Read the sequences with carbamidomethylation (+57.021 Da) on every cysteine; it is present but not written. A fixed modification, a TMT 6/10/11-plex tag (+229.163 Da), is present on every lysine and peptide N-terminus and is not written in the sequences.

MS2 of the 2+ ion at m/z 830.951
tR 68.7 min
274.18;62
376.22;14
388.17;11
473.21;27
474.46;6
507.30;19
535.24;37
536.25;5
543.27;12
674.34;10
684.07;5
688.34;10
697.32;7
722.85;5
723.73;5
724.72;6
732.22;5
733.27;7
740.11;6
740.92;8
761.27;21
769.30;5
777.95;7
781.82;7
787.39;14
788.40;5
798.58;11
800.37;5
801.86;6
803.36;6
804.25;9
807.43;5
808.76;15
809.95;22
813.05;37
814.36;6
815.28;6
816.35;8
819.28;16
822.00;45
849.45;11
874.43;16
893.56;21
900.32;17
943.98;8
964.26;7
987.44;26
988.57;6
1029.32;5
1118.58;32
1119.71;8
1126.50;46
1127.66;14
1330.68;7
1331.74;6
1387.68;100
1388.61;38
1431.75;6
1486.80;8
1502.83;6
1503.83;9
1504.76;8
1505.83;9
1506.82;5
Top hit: TGFPEIIMPGDVR
Match confidence: 99%
Share of listed intensity explained: 61%; Bond coverage: 9 of 12; Taxon: Homo sapiens; Neutral mass: 1659.887 Da
Annotated peaks: 274.18 [y2] | 388.17 [b2] | 507.30 [a3] | 535.24 [b3] | 536.25 [b3 iso1] | 543.27 [y5] | 674.34 [y6] | 733.27 [a5] | 761.27 [b5] | 769.30 [y7-H2O] | 787.39 [y7] | 788.40 [y7 iso1] | 822.00 [precursor-H2O 2+] | 874.43 [b6] | 900.32 [y8] | 987.44 [b7] | 988.57 [b7 iso1] | 1118.58 [b8] | 1119.71 [b8 iso1] | 1126.50 [y10] | 1127.66 [y10 iso1] | 1330.68 [y12] | 1331.74 [y12 iso1] | 1387.68 [b11] | 1388.61 [b11 iso1] | 1486.80 [b12]

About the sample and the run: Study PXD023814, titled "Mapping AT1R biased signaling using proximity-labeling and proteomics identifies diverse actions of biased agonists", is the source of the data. In terms of species, the sample is from Homo sapiens. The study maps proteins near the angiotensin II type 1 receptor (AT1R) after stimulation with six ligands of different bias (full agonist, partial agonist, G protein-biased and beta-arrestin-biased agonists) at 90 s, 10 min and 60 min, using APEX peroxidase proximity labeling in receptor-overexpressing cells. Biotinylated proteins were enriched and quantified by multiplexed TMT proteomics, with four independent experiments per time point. Sample details: material: cells (streptavidin-enriched proximity-labeled proteins); genotype: doxycycline-inducible AT1R-APEX overexpression; extract: biotin-streptavidin enrichment; method: TMT multiplexed labeling, Orbitrap. Protein digestion was performed with trypsin. Fragmentation was carried out by CID. Expect fragment mass errors of up to 0.5 m/z.